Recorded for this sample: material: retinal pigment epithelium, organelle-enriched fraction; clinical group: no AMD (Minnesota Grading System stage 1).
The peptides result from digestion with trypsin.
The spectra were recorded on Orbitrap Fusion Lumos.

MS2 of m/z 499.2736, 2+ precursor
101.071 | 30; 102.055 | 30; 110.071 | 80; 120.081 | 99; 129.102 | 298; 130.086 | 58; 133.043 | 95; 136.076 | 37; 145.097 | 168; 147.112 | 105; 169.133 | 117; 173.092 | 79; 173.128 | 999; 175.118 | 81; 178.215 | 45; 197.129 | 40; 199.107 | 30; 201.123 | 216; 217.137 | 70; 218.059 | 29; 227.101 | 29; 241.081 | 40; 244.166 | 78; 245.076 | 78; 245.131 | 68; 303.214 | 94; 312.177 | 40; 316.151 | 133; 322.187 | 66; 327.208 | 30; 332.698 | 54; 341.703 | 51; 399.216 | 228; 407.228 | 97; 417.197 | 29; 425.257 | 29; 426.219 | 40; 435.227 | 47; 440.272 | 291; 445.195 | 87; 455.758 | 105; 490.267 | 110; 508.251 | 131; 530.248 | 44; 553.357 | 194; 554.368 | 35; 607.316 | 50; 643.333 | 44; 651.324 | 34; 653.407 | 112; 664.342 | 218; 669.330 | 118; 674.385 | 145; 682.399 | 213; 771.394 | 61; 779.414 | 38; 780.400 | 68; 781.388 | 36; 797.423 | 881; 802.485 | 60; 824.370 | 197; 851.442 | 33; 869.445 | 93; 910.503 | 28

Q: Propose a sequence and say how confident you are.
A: SLDELHRK, high, 99%

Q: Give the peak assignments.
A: 173.13 a2, 797.42 y6, 129.10 y1-H2O, 440.27 y3, 399.22 y6 2+, 201.12 b2, 682.40 y5, 553.36 y4, 316.15 b3, 490.27 prec-H2O 2+, 147.11 y1, 455.76 y7 2+, 303.21 y2, 445.20 b4, 110.07 immonium H, 245.08 int. DE, 780.40 y6-NH3, 130.09 y1-NH3, 332.70 y5-H2O 2+, 341.70 y5 2+, 426.22 b7 2+, 779.41 y6-H2O, 851.44 b7, 102.06 immonium E, 417.20 a4, 910.50 y7

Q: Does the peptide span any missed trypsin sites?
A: 1 (after R7).

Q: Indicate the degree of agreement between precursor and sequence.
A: The theoretical value, m/z 499.2749, yields a relative error of -2.6 ppm.

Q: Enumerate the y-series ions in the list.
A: y1, y2, y3, y4, y5, y6 and y7.